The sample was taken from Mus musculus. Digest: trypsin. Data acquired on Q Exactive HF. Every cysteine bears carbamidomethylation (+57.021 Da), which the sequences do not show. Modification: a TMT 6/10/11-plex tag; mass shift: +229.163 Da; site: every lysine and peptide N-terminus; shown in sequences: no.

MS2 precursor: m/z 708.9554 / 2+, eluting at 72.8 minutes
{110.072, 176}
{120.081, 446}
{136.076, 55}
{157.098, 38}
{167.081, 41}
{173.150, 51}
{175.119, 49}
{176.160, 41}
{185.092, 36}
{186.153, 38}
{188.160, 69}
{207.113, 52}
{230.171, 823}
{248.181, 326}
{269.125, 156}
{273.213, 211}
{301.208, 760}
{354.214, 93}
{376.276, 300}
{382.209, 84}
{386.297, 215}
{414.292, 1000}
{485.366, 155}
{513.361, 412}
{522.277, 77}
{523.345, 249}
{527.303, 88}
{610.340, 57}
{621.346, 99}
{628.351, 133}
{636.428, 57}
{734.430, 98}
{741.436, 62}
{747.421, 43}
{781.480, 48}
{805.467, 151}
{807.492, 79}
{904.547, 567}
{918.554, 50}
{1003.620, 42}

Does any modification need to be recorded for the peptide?
None.

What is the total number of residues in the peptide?
9 residues long.

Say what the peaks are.
| m/z | ion |
|---|---|
| 120.081 | immonium F |
| 230.171 | whole tag |
| 269.125 | internal PGN |
| 273.213 | a(1) |
| 301.208 | b(1) |
| 376.276 | y(1) |
| 382.209 | internal PGNI |
| 386.297 | a(2) |
| 414.292 | b(2) |
| 485.366 | a(3) |
| 513.361 | b(3) |
| 523.345 | y(2) |
| 636.428 | y(3) |
| 781.480 | b(6) |
| 807.492 | y(5) |
| 904.547 | y(6) |
| 1003.620 | y(7) |

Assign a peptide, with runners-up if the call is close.
ALVPGNIFK
ID confidence: 0.99